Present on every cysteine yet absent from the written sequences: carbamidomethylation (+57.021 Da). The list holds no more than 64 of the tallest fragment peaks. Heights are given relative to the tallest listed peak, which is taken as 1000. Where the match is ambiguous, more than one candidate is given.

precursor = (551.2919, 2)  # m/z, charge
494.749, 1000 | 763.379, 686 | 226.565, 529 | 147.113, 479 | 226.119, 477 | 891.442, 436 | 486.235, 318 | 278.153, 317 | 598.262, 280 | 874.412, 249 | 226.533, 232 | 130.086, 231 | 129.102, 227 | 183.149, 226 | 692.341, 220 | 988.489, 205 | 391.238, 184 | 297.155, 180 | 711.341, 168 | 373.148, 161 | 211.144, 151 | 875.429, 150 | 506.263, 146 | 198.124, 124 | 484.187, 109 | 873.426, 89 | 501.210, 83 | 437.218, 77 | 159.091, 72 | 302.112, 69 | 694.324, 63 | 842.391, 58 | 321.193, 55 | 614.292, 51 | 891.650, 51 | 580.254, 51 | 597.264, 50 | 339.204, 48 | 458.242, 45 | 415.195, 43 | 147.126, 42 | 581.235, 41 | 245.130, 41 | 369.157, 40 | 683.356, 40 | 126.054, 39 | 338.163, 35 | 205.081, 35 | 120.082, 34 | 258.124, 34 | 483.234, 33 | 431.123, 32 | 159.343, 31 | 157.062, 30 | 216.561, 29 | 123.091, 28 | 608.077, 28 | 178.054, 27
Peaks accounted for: y(1)-H2O (129.102) | y(1)-NH3 (130.086) | y(1) (147.113) | immonium W (159.091) | a(2) (183.149) | int. PQ-CO (198.124) | b(2) (211.144) | int. PQ (226.119) | int. IM (245.130) | int. AW (258.124) | y(2) (278.153) | int. PQA (297.155) | int. WD (302.112) | b(3)-H2O (321.193) | y(5)-NH3(2+) (338.163) | b(3) (339.204) | int. AWD (373.148) | y(3) (391.238) | int. WDI (415.195) | y(7)-H2O(2+) (437.218) | int. PQAW (483.234) | y(8)-NH3(2+) (486.235) | y(8)(2+) (494.749) | int. QAWD (501.210) | y(4) (506.263) | int. PQAWD (598.262) | y(5) (692.341) | b(6)-NH3 (694.324) | b(6) (711.341) | y(6) (763.379) | y(7)-H2O (873.426) | y(7)-NH3 (874.412) | y(7) (891.442) | y(8) (988.489)
Best match: LPQAWDIMK, 99%
Modified residues: none | Molecular formula: C51H80N12O13S | Precursor mass error: +0.4 ppm | Cleavages seen: 8 of 8 | Precursor neutral mass: 1100.569 Da | Residues the ladder does not order: none

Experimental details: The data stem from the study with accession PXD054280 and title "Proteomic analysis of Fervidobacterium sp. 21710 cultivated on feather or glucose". Digest: trypsin. Which instrument? Orbitrap Exploris 480.